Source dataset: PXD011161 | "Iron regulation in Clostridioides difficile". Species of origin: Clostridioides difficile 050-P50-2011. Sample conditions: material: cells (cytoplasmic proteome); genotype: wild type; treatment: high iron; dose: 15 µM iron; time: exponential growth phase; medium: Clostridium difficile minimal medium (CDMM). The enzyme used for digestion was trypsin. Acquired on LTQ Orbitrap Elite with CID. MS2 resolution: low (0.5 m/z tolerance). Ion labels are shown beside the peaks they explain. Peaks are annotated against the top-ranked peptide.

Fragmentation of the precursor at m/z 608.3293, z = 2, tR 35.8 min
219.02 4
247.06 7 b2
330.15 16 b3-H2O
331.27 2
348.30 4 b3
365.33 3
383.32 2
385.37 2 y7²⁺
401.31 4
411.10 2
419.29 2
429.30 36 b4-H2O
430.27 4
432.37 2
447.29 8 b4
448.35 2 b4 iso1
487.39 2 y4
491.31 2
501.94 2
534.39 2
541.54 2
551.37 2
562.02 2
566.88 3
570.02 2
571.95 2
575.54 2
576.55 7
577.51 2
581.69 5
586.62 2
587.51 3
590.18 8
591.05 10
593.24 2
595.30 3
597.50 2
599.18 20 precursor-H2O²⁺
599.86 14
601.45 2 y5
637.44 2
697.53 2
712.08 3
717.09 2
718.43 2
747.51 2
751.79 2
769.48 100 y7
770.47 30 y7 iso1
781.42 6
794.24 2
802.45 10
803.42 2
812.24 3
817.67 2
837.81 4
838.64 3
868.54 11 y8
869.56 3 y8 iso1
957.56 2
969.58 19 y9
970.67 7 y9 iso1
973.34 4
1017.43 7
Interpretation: M(ox)VTVPANAQIR (99%)
Molecular formula: C51H90N16O16S
Calculated mass: 1214.6441 Da
Cleavages seen: 5 of 10
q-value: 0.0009
Protein: Indolepyruvate oxidoreductase subunit IorA (iorA, A0AAX3GY19)
Precursor neutral mass: 1214.644 Da